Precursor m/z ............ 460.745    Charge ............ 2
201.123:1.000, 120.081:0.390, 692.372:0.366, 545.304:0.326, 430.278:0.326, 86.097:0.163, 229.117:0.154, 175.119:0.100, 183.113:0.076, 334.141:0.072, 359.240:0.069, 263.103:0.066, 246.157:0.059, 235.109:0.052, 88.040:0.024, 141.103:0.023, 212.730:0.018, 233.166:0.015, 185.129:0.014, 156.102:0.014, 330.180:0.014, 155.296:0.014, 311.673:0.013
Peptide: DLFDAIAR
Confidence in the match: high, 99%
PTMs: none | Theoretical neutral mass: 919.4763 Da | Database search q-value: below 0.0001 | Protein match: Catalase (NMQ05_17620, A0ACD4B5A3) | Observed mass: 919.475 Da | Residues the ladder does not order: D1-L2
Marked peaks: 201.123: a2, 120.081: imm F, 692.372: y6, 545.304: y5, 430.278: y4, 86.097: imm L/I, 229.117: b2, 175.119: y1, 334.141: internal-FDA, 359.240: y3, 263.103: internal-FD, 246.157: y2, 235.109: internal-FD-28, 88.040: a1, 185.129: internal-AI

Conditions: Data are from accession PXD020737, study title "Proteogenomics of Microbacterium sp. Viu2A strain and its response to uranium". Sample source (organism): Microbacterium sp. Sample details: strain: Viu2A. Proteins were proteolysed with trypsin. Which instrument? Q Exactive HF.